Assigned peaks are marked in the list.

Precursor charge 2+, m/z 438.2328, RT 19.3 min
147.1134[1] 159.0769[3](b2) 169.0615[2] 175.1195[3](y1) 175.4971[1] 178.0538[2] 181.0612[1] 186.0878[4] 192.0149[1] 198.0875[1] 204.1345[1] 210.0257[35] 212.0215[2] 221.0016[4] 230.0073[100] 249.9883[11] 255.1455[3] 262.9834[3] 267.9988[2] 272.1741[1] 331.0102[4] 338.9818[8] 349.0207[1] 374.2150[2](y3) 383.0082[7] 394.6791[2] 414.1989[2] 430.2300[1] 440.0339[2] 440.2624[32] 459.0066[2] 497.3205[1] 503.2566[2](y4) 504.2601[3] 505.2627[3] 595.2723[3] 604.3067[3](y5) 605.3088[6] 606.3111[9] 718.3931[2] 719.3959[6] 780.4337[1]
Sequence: SALTEAQR, 0.90
PTMs: none
Matched intensity: 4%
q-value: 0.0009
Protein match: RCK N-terminal domain-containing protein (CHLRE_04g220200v5, A0A2K3DU70)
Neutral mass: 874.451 Da
Order taken from the database: S1-A2, A6-Q7

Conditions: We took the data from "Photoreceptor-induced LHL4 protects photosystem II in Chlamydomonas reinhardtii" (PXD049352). Species of origin: Chlamydomonas reinhardtii. The study examines how the LHC-like protein LHL4, induced by UV-B and blue light photoreceptor signalling in Chlamydomonas reinhardtii, protects photosystem II under light stress. Crosslinking mass spectrometry was applied to LHL4-containing blue native gel bands from thylakoids to map its interaction with monomeric photosystem II core complexes. Protease: trypsin. Instrument | Orbitrap Exploris 480.